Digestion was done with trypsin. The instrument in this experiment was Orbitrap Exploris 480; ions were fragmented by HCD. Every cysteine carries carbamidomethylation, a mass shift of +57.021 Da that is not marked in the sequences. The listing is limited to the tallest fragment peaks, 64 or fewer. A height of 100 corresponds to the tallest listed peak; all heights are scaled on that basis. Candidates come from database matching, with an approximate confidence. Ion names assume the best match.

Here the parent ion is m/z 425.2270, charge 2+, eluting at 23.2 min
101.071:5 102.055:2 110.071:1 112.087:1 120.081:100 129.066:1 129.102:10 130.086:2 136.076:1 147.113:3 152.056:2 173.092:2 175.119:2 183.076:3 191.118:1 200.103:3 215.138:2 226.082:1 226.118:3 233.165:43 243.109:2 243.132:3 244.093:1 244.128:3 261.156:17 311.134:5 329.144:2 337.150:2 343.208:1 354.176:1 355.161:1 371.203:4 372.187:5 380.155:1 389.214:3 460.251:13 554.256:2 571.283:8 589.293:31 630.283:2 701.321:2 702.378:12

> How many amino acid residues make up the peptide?
It has 7 residues.

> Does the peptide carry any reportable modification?
Modifications to report: none.

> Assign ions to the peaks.
147.113 y1; 389.214 y3; 460.251 y4; 702.378 y6; 261.156 b2; 589.293 b5; 129.102 y1-18; 130.086 y1-17; 244.128 y2-17; 371.203 y3-18; 571.283 b5-18; 233.165 a2; 200.103 AQ internal; 215.138 LE-28 internal; 243.109 QN internal; 243.132 LE internal; 311.134 EAQ-18 internal; 329.144 EAQ internal; 101.071 imm Q; 102.055 imm E; 120.081 imm F

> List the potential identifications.
FLEAQNK (prob. 99%)

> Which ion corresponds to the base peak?
m/z 120.081 represents imm F, namely the immonium ion of phenylalanine.

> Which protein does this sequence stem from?
60 kDa neurofilament protein (Q01240, Doryteuthis pealeii), residues 116 to 122 (not unique: other genes encoding it, 2).